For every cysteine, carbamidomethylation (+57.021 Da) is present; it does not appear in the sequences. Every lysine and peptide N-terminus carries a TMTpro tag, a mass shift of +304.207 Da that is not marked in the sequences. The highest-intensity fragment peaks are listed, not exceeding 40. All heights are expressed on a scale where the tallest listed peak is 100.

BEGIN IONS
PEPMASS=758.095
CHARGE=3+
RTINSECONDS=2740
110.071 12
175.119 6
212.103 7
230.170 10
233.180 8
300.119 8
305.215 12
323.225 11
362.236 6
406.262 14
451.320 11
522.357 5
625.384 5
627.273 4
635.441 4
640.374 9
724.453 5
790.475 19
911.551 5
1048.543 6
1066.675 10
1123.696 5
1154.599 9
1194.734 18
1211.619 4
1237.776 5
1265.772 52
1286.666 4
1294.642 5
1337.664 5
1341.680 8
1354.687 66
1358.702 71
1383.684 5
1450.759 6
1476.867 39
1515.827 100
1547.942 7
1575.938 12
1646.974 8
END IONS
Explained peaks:
y1 +K	451.320
y2 +A	522.357
y3 +L	635.441
y5 +FE	911.551
b1 +T	406.262
b3 +PH	640.374
immonium H	110.071
whole tag	305.215
Assignment: TPHLAGTQHNFELAK (90%)
Matched intensity: 12%
Bonds covered: 6 of 14
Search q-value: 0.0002
Taxon: Rattus norvegicus
Observed mass: 2271.263 Da

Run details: Taxonomy: Rattus norvegicus. The sample: material: hippocampus; time: aged (70 weeks old at start); tmt mix: ethanol gavage and water gavage rats; fraction: 6. The protein sample was treated with trypsin for digestion. Data were collected on Q Exactive HF.